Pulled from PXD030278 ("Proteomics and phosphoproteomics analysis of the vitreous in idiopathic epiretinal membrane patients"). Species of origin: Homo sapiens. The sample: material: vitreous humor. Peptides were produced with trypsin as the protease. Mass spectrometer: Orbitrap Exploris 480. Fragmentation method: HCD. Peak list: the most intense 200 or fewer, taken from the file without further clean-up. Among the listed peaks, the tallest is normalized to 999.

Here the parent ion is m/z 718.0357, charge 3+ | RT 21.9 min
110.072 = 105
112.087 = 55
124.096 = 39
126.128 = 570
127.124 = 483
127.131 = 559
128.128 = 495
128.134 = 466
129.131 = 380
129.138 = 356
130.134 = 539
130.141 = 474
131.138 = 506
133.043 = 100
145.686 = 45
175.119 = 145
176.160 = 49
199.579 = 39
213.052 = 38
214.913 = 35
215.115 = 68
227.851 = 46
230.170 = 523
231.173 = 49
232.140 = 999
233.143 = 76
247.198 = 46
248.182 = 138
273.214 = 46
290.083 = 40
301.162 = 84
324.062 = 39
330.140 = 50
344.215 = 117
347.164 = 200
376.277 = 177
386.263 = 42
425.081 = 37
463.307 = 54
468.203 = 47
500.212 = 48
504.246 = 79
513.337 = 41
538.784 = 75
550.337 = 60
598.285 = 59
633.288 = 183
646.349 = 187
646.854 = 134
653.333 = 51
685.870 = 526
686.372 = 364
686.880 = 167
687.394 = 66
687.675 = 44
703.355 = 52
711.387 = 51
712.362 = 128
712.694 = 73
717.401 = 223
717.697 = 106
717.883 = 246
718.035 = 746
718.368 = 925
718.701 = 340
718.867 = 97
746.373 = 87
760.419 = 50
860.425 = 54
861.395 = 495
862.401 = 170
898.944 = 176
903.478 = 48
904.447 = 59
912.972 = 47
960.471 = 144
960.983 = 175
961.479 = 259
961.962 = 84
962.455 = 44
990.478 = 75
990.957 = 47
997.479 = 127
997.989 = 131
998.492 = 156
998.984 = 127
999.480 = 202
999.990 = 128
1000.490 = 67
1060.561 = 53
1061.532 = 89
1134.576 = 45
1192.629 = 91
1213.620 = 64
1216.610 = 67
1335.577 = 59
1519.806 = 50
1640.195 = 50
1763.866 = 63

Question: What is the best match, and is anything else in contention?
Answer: (+229.16)-NC(+57.02)ELDVTC(+57.02)NIK(+229.16)N(+0.98)GR
Conf.: 0.99

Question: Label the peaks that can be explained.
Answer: 175.119: y1, 232.140: y2, 347.164: y3, 1192.629: y8, 646.349: y9++, 1519.806: y11, 760.419: y11++, 344.215: b1, 504.246: b2, 633.288: b3, 746.373: b4, 861.395: b5, 960.471: b6, 1061.532: b7, 1335.577: b9, 903.478: b11++, 215.115: y2-NH3, 330.140: y3-NH3, 687.394: y4-NH3, 712.362: precursor-NH3+++, 718.035: precursor+++, 290.083: internal C(+57.02)E, 112.087: immonium R-NH3, 133.043: immonium C(cam), 230.170: cleaved tag, 126.128: reporter, 127.124: reporter, 127.131: reporter, 128.128: reporter, 128.134: reporter, 129.131: reporter, 129.138: reporter, 130.134: reporter, 130.141: reporter, 131.138: reporter, 231.173: cleaved tag isotope, 233.143: y2 isotope, 646.854: y9++ isotope, 712.694: precursor-NH3+++ isotope, 718.368: precursor+++ isotope, 718.701: precursor+++ 2nd isotope, 862.401: b5 isotope

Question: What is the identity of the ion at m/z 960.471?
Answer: Ion b6 is the peak at m/z 960.471: the first 6 residues (NCELDV), charge 1+.

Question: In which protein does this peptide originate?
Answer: Coagulation factor IX (F9, P00740), residues 127 to 140.